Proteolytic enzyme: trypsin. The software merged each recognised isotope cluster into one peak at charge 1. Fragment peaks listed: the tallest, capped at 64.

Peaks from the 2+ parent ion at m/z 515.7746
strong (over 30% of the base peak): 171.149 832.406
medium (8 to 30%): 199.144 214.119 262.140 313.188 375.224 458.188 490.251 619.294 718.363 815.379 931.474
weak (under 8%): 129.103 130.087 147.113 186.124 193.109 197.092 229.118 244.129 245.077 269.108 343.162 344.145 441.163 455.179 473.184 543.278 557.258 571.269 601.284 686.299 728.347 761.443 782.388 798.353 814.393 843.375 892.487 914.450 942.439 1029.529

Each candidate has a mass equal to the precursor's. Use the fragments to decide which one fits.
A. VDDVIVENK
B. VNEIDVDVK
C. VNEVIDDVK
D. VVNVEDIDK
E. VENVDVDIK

D. How many b and y ions does each candidate match? 2 for A, 5 for B, 4 for C, 10 for D and 6 for E.

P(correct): 99%
Fragment assignments:
| m/z | ion |
|---|---|
| 129.103 | y(1)-H2O |
| 130.087 | y(1)-NH3 |
| 147.113 | y(1) |
| 171.149 | a(2) |
| 186.124 | internal VN-CO |
| 199.144 | b(2) |
| 214.119 | internal VN |
| 229.118 | internal VE |
| 244.129 | y(2)-H2O |
| 245.077 | internal ED |
| 262.140 | y(2) |
| 313.188 | b(3) |
| 343.162 | internal NVE |
| 344.145 | internal VED |
| 375.224 | y(3) |
| 458.188 | internal NVED |
| 490.251 | y(4) |
| 601.284 | y(5)-H2O |
| 619.294 | y(5) |
| 718.363 | y(6) |
| 814.393 | y(7)-H2O |
| 815.379 | y(7)-NH3 |
| 832.406 | y(7) |
| 914.450 | y(8)-NH3 |
| 931.474 | y(8) |